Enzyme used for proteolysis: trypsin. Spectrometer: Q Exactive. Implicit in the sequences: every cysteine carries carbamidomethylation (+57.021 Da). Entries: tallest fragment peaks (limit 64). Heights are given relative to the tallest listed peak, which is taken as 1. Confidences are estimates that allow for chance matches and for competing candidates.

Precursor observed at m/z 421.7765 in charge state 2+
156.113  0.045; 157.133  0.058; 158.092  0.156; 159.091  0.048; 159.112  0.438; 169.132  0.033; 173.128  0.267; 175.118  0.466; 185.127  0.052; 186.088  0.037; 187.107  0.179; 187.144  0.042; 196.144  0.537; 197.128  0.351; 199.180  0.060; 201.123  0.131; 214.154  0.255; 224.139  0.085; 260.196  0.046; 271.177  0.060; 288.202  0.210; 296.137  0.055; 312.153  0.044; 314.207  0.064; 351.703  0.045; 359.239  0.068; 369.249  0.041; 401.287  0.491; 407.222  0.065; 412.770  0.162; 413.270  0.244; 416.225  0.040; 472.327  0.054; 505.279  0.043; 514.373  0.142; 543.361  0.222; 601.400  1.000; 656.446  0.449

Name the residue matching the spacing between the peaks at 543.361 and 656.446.
The gap equals 113.085 and corresponds to leucine or isoleucine (L/I), which has a residue mass of 113.084.

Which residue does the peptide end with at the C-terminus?
Arginine, symbol R.

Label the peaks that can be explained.
175.118 → y1+
288.202 → y2+
359.239 → y3+
472.327 → y4+
543.361 → y5+
656.446 → y6+
187.107 → b2+
158.092 → y1-NH3+
271.177 → y2-NH3+
159.112 → a2+
412.770 → prec-H2O++
369.249 → int(LALA)

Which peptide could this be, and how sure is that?
SVLALAIR (98%)

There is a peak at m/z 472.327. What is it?
For m/z 472.327, the assignment is y4+: the last 4 residues (LAIR), charge 1+.

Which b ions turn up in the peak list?
b2.

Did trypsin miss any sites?
No missed sites.